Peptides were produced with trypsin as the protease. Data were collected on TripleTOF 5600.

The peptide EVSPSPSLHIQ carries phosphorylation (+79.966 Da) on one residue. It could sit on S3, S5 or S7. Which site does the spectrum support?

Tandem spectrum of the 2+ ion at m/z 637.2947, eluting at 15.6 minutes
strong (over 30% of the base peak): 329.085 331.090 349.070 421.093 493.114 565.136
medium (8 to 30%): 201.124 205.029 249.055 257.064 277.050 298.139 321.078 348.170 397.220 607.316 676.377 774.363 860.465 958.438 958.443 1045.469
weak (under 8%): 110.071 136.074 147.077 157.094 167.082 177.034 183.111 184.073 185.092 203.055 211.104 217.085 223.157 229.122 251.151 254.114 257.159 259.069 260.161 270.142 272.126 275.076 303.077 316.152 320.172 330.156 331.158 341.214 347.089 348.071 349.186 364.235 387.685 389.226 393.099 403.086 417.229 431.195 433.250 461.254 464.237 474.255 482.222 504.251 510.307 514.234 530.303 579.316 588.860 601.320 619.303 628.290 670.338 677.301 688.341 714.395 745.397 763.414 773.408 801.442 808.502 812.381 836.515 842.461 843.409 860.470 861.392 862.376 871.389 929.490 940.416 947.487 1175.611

Judged by y6++ at 387.685, y5+ at 677.301 and y6+ at 774.363, the fit is to S7 and not to S5. The site that agrees with y6+ at 774.363, y7+ at 861.392 and y8+ at 958.438 is S7 and not S3. Site = S7; peptide = EVSPSPS[+79.9663]LHIQ.

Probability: 0.99
Matched peaks:
mz,ion
110.071,imm(H)
147.077,y1+
201.124,a2+
211.104,b2-H2O+
229.122,b2+
254.114,internal SPS-H2O
260.161,y2+
272.126,internal SPS
298.139,b3-H2O+
316.152,b3+
364.235,internal LHI
387.685,y6++
397.220,y3+
431.195,y7++
474.255,y9-H3PO4++
482.222,b5-H2O+
510.307,y4+
514.234,y9-H2O++
579.316,y5-H3PO4+
628.290,precursor-H2O++
676.377,y6-H3PO4+
677.301,y5+
763.414,y7-H3PO4+
774.363,y6+
860.465,y8-H3PO4+
861.392,y7+
940.416,y8-H2O+
947.487,y9-H3PO4+
958.438,y8+
1045.469,y9+